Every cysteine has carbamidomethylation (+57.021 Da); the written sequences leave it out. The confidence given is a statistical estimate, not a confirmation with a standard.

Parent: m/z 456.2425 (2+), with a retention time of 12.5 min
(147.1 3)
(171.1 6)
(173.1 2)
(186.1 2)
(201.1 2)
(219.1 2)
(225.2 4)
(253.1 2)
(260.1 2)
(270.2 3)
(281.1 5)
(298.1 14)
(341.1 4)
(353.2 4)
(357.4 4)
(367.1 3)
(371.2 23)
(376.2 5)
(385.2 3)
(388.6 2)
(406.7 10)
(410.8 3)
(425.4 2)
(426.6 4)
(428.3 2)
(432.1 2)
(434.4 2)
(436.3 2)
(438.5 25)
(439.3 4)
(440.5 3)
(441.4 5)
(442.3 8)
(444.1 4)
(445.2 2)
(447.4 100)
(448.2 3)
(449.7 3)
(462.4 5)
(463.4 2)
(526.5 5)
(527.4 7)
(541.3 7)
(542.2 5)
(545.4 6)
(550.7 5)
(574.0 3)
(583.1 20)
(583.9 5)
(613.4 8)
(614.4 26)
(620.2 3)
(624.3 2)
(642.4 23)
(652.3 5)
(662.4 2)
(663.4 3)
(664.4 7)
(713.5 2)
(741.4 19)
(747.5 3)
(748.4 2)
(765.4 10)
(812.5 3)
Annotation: 147.1 y(1), 260.1 y(2), 527.4 y(5), 614.4 y(6), 298.1 b(2), 385.2 b(3), 442.3 b(4), 652.3 b(6), 765.4 b(7), 367.1 b(3)-H2O, 747.5 b(7)-H2O, 447.4 p-H2O++, 748.4 b(7)-H2O 13C
First choice: CHSGPLLK (99%)
Modified residues: only the fixed ones
Mass error: +1.1 ppm
Bonds covered: 5 of 7
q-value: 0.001
Precursor neutral mass: 910.470 Da
Stretches of unproven order: C1-H2, P5-L6

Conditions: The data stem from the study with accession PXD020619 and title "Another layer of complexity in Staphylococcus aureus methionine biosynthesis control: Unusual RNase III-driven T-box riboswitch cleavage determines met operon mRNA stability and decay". Organism of origin: Staphylococcus aureus subsp. aureus str. Newman. Sample conditions: strain: Newman; material: cells; medium: chemically defined medium without methionine; treatment: methionine addition after methionine deprivation; dose: 10 mM methionine; time: 240 min after methionine addition; method: Orbitrap Elite, label-free. The peptides come from proteins digested with trypsin. The data were collected using CID fragmentation. The fragment scans are low resolution (about ±0.5 m/z).